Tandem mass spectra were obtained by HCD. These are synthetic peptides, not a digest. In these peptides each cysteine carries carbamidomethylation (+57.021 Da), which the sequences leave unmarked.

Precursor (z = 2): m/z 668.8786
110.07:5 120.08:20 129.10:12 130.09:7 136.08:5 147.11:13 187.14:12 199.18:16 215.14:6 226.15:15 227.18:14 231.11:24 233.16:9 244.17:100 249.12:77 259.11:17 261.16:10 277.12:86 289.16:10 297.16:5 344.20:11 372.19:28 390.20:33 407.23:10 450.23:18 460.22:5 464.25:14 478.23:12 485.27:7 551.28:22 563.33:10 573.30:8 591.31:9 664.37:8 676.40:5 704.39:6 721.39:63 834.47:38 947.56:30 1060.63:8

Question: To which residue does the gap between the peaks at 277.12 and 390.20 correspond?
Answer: Difference 113.08, in line with leucine or isoleucine (L/I) (residue mass 113.08).

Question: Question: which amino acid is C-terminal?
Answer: Lysine, K.

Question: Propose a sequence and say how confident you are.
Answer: EFILLGLSGYPK
Est. probability: 99%

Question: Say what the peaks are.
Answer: y2 at 244.17, b2 at 277.12, a2 at 249.12, y7 at 721.39, y8 at 834.47, b3 at 390.20, y9 at 947.56, b3-H2O at 372.19, y5 at 551.28, immonium F at 120.08, b2-H2O at 259.11, internal-IL-CO at 199.18, y2-H2O at 226.15, internal-IL at 227.18, y4 at 464.25, y1 at 147.11, y1-H2O at 129.10, internal-FI at 261.16, y3 at 407.23, internal-FI-CO at 233.16, y10 at 1060.63, y6 at 664.37, b4-H2O at 485.27, y1-NH3 at 130.09, immonium Y at 136.08

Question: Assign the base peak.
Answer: m/z 244.17 is due to y2, that is, the last 2 residues (PK), charge 1+.

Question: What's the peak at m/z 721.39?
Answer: The annotation at m/z 721.39 is y7, which stands for the last 7 residues (GLSGYPK), charge 1+.